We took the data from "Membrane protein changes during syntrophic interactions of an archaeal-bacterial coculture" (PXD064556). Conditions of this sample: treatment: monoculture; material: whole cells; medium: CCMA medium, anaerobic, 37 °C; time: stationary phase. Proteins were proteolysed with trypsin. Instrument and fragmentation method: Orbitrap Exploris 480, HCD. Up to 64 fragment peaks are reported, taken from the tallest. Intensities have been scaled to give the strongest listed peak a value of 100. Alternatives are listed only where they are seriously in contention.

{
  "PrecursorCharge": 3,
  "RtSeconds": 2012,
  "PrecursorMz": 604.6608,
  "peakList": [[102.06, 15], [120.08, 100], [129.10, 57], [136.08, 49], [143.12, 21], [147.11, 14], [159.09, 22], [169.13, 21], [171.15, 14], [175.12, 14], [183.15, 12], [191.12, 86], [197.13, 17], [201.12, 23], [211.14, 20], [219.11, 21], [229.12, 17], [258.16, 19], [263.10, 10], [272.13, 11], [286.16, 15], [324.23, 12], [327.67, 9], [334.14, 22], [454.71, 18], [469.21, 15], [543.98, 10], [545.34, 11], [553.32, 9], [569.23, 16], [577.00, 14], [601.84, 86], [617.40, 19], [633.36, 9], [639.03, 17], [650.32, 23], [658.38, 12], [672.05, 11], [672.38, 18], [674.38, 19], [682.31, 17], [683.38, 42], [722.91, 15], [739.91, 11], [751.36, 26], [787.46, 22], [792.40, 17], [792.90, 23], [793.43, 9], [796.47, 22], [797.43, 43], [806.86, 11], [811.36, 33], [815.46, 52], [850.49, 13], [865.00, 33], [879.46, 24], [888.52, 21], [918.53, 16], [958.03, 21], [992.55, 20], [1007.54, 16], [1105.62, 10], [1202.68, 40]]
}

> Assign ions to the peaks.
147.11 y1 | 650.32 y5 | 751.36 y6 | 879.46 y7 | 992.55 y8 | 1105.62 y9 | 553.32 y9 2+ | 1202.68 y10 | 601.84 y10 2+ | 683.38 y11 2+ | 739.91 y12 2+ | 797.43 y13 2+ | 219.11 b2 | 334.14 b3 | 129.10 y1-H2O | 191.12 a2 | 183.15 internal-PL-CO | 201.12 internal-DI-CO | 211.14 internal-PL | 229.12 internal-DI | 263.10 internal-FD | 324.23 internal-PLI | 102.06 immonium E | 120.08 immonium F | 136.08 immonium Y

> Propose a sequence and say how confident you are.
AFDIYPLIKTPENYK 99%
Probably co-isolated: SQSHEIEPVVWVGKEGIEKTIEEIKR [z=5] - 175.12 y1 | 545.34 y4 | 569.23 b5 | 674.38 y5 | 682.31 b6 | 811.36 b7 | 888.52 y7